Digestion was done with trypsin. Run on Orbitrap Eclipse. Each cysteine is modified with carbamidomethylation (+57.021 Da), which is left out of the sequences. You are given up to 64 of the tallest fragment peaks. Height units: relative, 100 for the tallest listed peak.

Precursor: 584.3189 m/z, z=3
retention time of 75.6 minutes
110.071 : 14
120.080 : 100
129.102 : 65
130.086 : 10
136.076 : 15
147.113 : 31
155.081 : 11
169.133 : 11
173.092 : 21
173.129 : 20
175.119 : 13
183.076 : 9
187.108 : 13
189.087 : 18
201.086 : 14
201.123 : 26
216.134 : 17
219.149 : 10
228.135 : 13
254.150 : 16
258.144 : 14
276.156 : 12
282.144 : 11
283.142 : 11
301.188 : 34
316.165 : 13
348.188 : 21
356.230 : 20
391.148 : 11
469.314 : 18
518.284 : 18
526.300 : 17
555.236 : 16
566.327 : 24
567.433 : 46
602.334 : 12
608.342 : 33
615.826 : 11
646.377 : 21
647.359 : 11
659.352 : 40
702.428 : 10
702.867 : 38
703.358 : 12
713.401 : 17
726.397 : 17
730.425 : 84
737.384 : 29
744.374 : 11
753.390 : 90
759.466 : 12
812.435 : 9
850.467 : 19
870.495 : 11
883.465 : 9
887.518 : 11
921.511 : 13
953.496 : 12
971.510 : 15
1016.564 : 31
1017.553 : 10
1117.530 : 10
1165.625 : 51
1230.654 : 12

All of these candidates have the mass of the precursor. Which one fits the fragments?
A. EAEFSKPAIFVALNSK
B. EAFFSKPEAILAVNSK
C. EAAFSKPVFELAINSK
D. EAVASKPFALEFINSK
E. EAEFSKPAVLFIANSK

D: EAVASKPFALEFINSK.

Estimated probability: 99%
Peak assignments: 120.08 is imm(F), 129.10 is y1-H2O, 130.09 is y1-NH3, 147.11 is y1, 173.09 is a2, 183.08 is b2-H2O, 201.09 is b2, 216.13 is y2-H2O, 258.14 is int(VAS), 282.14 is b3-H2O, 316.17 is int(PFA), 348.19 is y3, 608.34 is y5, 647.36 is y11++, 726.40 is y13++, 737.38 is y6, 812.44 is b8-H2O, 850.47 is y7, 883.47 is b9-H2O, 921.51 is y8, 1165.63 is y10
Looks chimeric with: KGVAINFVTSSDVEQLKEIEK (4+), giving 276.16 is y2, 356.23 is b4, 469.31 is b5, 518.28 is y4, 646.38 is y5, 730.43 is b7, 759.47 is y6, 887.52 is y7, 1016.56 is y8, 1230.65 is y10